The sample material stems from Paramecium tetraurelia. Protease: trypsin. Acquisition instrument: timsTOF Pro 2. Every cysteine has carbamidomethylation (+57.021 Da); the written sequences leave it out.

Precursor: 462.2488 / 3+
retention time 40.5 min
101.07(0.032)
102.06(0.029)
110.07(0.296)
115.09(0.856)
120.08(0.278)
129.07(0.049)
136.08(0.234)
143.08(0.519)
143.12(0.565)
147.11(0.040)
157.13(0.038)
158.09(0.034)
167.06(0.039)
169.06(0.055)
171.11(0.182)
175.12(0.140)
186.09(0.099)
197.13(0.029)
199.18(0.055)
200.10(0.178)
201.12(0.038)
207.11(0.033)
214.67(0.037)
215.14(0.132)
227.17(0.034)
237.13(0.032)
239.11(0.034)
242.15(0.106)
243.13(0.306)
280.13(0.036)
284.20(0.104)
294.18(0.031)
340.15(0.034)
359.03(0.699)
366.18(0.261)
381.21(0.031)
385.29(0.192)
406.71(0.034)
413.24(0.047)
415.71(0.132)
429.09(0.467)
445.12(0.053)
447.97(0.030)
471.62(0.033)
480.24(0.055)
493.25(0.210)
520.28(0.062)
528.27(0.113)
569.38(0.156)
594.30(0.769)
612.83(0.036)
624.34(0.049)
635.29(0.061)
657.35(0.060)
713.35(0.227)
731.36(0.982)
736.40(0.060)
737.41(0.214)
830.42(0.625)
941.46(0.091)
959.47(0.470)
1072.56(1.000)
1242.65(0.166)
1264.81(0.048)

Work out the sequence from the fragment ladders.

The neutral mass of the precursor (m/z 462.2488, 3+) is 1383.725 Da.

y-ion series, C-terminus onward, starting at 19.018 (water plus a proton):
y1 175.12: +156.10 = R
y(n) 493.25: +318.13 = a gap (residues unknown)
y(n) 594.30: +101.05 = T
y(n) 731.36: +137.06 = H
y(n) 830.42: +99.06 = V
y(n) 959.47: +129.05 = E
y(n) 1072.56: +113.09 = L/I
y(n) 1242.65: +170.09 = a mass that would fit A + V, or G + L/I
MH+ - last y ion: 142.08 = possibly A + A

b series from the N-terminal end, starting value H+ (1.007):
b2 143.08: +142.07 = possibly A + A
b3 200.10: +57.02 = G

Given the precursor mass, the b ion at 200.10 and the y ion at 1072.56 break bonds that are 113.08 apart: L/I

Partial sequence: [142.07]GLLEVHT[318.13]R. Any L could be I.

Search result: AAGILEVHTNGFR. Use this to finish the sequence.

- AA: calculated 142.074, observed 142.07
- NGF: calculated 318.133, observed 318.13
Total: 1383.726 Da calculated, 1383.725 Da from the precursor.

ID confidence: near certain, 99%
Fragment matches:
- y9+, 1072.56
- y6+, 731.36
- a2+, 115.09
- y5+, 594.30
- y7+, 830.42
- internal GI-CO, 143.12
- b2+, 143.08
- y8+, 959.47
- internal LE, 243.13
- immonium H, 110.07
- immonium F, 120.08
- y6++, 366.18
- y6-H2O+, 713.35
- y4+, 493.25
- internal GI, 171.11
- b3+, 200.10
- y11+, 1242.65
- y1+, 175.12
- internal LE-CO, 215.14
- y7++, 415.71
- y9-NH3++, 528.27
- internal AGI, 242.15
- internal GIL, 284.20
- y8-H2O+, 941.46
- y12++, 657.35
- y8++, 480.24
- internal IL-CO, 199.18
- internal AG, 129.07
- internal GILE, 413.24
- y11-H2O++, 612.83
- y7-H2O++, 406.71
- internal IL, 227.17
- y1-NH3+, 158.09
- internal HT, 239.11
- internal AG-CO, 101.07
- internal VH, 237.13
- immonium E, 102.06